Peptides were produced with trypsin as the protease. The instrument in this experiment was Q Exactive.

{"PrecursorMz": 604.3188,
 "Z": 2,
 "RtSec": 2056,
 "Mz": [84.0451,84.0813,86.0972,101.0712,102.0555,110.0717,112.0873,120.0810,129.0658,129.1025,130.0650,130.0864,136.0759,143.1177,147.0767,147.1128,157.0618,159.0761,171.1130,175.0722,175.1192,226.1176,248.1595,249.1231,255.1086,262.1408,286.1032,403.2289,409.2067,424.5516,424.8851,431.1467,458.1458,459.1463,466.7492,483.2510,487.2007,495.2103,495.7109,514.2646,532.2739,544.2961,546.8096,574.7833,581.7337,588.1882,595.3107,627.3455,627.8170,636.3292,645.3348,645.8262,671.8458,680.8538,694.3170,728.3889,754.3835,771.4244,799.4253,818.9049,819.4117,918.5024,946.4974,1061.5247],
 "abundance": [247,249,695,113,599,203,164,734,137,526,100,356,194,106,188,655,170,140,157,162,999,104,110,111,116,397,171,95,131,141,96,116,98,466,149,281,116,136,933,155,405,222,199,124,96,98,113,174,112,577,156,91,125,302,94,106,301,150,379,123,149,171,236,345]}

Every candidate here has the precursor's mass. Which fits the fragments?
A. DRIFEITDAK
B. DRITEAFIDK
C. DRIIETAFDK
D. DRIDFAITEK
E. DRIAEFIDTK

C.

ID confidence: near certain
Identified fragments:
84.05  immonium E-H2O
84.08  immonium K-NH3
86.10  immonium L/I
102.06  immonium E
112.09  immonium R-NH3
120.08  immonium F
129.10  y1-H2O
130.09  y1-NH3
147.11  y1
255.11  b2-NH3
262.14  y2
409.21  y3
546.81  y9 2+
595.31  precursor-H2O 2+
627.35  b5
728.39  b6
799.43  b7
918.50  y8-H2O
946.50  b8
1061.52  b9